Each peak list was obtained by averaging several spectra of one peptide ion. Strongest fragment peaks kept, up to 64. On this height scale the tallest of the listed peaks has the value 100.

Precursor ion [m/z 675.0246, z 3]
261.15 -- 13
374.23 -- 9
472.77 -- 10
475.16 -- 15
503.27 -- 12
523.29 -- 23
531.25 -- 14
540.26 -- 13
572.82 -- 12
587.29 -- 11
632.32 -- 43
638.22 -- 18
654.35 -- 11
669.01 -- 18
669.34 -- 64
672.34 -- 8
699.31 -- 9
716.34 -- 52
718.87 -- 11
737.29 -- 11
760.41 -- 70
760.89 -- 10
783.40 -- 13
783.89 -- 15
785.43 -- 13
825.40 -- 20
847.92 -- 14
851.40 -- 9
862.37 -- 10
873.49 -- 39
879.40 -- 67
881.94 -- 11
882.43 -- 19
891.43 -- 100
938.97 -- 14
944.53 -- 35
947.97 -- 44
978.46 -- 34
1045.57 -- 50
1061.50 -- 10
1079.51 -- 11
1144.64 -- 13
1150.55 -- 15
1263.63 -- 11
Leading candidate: KISEEEYVTAIKEEINK
P(correct): 99%
PTMs: none | Theoretical neutral mass: 2022.0521 Da | Backbone bonds with an ion: 16 of 16 | Residues whose order the peaks leave open: none
Explained peaks:
261.15  y2
374.23  y3
503.27  y4
632.32  y5
760.41  y6
873.49  y7
944.53  y8
472.77  y8++
1045.57  y9
523.29  y9++
1144.64  y10
572.82  y10++
654.35  y11++
718.87  y12++
783.40  y13++
847.92  y14++
891.43  y15++
947.97  y16++
587.29  b5
716.34  b6
879.40  b7
978.46  b8
1079.51  b9
540.26  b9++
1150.55  b10
1263.63  b11
760.89  b13++
825.40  b14++
881.94  b15++
938.97  b16++
699.31  b6-NH3
862.37  b7-NH3
1061.50  b9-H2O
531.25  b9-H2O++
851.40  a7
669.01  parent-H2O+++
669.34  parent-NH3+++
475.16  int SEEE
783.89  y13++ iso1
882.43  b15++ iso1

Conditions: Source organism: Zea mays. Acquired with CID fragmentation.